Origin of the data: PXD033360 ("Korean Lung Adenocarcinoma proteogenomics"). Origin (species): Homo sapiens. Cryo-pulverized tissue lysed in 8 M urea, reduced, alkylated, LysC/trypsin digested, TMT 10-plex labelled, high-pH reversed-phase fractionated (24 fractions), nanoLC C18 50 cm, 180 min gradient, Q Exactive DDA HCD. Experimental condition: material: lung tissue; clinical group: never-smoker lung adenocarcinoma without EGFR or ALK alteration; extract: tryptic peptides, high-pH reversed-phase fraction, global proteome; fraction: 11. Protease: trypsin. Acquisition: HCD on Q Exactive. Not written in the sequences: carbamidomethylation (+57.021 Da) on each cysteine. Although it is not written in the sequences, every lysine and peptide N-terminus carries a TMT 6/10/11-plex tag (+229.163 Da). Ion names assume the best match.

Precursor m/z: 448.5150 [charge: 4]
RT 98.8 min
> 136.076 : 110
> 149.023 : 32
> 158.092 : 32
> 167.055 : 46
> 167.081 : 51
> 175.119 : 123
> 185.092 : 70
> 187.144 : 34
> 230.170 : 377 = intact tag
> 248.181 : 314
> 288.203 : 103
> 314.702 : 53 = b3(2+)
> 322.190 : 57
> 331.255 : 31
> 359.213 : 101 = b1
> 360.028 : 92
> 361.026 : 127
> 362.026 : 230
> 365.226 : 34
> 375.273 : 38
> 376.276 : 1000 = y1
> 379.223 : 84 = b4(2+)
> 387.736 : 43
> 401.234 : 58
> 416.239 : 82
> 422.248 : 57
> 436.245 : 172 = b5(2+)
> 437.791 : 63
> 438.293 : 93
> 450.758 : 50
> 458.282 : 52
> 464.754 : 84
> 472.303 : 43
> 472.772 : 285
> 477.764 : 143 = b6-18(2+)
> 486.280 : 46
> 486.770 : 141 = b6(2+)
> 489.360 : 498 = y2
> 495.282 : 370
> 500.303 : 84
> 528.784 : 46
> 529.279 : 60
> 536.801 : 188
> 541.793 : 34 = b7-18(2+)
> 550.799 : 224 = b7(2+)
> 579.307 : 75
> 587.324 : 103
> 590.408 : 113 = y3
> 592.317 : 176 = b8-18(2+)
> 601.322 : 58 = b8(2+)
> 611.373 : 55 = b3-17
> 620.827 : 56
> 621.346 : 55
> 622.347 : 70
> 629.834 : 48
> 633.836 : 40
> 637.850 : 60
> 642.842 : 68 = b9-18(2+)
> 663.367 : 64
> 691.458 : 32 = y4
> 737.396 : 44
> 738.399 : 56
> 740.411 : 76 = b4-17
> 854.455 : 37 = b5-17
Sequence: ELRENTQTTIK
P(correct): 99%
Elemental formula: C71[13C]8H137N19[15N]2O25
Cleavages seen: 9 of 10
Protein: Heterogeneous nuclear ribonucleoprotein K (HNRNPK, P61978)
Species: Homo sapiens